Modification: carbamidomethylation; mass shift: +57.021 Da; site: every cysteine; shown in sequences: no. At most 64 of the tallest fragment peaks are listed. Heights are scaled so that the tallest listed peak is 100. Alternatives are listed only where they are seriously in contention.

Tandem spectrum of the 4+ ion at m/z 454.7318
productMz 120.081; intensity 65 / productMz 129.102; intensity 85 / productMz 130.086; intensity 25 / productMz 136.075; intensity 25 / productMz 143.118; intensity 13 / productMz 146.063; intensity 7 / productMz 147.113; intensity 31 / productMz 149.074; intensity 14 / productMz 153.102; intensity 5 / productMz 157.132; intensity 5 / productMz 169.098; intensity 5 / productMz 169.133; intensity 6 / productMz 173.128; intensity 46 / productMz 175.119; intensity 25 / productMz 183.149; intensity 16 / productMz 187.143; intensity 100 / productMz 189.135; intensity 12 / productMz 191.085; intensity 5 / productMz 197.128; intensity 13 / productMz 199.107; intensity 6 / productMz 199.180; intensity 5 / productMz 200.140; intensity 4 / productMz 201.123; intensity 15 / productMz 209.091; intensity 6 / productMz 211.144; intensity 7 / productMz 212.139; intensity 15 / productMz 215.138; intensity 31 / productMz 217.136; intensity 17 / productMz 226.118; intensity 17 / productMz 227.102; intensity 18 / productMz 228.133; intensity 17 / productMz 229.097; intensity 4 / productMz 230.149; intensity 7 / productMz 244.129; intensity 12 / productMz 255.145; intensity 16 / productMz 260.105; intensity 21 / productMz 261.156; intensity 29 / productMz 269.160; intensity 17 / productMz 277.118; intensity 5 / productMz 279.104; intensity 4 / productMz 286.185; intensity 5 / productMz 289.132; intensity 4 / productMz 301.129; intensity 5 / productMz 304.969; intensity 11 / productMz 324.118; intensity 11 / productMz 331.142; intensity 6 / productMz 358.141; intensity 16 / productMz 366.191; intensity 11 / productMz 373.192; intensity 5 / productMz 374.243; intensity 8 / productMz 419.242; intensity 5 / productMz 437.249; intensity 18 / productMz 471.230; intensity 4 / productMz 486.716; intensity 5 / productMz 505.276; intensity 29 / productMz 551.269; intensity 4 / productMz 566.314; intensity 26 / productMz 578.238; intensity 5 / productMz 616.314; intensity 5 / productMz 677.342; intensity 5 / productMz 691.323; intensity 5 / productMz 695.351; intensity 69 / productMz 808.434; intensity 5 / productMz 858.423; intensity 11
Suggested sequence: MQLKPMEINPEMLNK (99%)
Calculated monoisotopic mass: 1814.9093 Da | Explained intensity: 26% | Cleavages seen: 8 of 14 | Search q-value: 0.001 | Taxon: Mus musculus | Measured neutral mass: 1814.898 Da
Fragment matches:
129.102  y1-18
130.086  y1-17
147.113  y1
244.129  y2-17
260.105  b2
261.156  y2
366.191  y6(2+)
373.192  b3
374.243  y3
505.276  y4
616.314  y5-18
858.423  b7

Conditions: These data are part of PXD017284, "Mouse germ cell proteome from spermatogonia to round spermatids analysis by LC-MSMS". Organism(s): Mus musculus. Experimental condition: material: male germ cells; fraction: fraction 4. For digestion, trypsin was used. The instrument in this experiment was Q Exactive HF; ions were fragmented by HCD.